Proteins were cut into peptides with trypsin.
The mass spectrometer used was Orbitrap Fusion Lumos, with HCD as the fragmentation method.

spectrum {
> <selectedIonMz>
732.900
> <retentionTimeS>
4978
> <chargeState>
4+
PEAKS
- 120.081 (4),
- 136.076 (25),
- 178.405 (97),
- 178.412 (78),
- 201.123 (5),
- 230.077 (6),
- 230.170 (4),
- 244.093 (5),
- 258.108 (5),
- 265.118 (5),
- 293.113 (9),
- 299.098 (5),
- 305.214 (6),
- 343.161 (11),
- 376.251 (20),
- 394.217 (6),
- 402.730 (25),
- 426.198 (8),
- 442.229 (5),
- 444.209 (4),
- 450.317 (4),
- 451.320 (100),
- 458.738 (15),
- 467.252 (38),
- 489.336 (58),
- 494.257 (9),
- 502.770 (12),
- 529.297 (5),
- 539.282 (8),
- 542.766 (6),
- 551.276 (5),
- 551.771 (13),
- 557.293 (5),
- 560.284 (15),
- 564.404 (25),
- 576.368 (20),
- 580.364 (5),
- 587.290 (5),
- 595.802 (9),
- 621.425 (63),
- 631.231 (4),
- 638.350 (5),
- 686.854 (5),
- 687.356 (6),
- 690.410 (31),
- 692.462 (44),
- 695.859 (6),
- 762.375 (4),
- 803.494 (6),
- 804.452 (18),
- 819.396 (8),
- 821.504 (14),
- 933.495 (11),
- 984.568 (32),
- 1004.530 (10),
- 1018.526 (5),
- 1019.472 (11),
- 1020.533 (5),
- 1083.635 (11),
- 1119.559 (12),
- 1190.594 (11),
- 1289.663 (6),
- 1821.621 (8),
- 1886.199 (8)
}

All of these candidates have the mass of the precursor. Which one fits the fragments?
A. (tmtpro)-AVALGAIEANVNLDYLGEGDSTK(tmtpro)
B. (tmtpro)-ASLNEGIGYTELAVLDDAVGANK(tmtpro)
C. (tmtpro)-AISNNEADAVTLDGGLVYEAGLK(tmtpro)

The answer is C, (tmtpro)-AISNNEADAVTLDGGLVYEAGLK(tmtpro). b and y ions that find a matching peak: 2 for A, 4 for B and 17 for C.

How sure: 0.99
What each peak is: 136.076 immonium Y | 201.123 internal-IS | 230.077 internal-DGG | 244.093 internal-NE | 258.108 internal-ADA | 265.118 internal-YE-CO | 293.113 internal-YE | 305.214 tag ion | 343.161 internal-LDGG | 376.251 b1 | 451.320 y1 | 489.336 b2 | 564.404 y2 | 576.368 b3 | 621.425 y3 | 690.410 b4 | 692.462 y4 | 803.494 y5-H2O | 804.452 b5 | 821.504 y5 | 933.495 b6 | 984.568 y6 | 1004.530 b7 | 1083.635 y7 | 1119.559 b8 | 1190.594 b9 | 1289.663 b10